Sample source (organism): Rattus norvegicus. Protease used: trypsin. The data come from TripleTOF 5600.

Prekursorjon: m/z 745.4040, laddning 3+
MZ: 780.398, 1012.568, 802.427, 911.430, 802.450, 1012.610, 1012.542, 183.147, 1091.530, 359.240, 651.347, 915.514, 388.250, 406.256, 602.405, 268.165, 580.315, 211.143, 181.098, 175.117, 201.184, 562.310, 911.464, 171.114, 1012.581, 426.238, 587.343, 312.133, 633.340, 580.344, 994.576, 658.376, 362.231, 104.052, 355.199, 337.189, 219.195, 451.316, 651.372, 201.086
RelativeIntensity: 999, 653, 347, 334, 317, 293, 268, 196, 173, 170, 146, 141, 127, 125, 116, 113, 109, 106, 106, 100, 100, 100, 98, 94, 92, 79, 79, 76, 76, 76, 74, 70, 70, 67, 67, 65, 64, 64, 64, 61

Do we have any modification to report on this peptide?
Yes, report an iTRAQ 8-plex tag on the N-terminus.

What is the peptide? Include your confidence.
[+304.2054]-TSSAEMPTIPLGSAVEAIR (confidence 99%)

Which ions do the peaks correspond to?
mz,ion
780.398,b5
911.430,b6
802.450,y8
183.147,internal-IP-CO
1091.530,b8-H2O
359.240,y3
915.514,y9
406.256,b1
268.165,internal-PLG
580.315,b3
211.143,internal-IP
175.117,y1
562.310,b3-H2O
1012.581,y10
587.343,y5
633.340,b4-H2O
994.576,y10-H2O
658.376,y6
104.052,M immonium
651.372,b4
201.086,internal-AE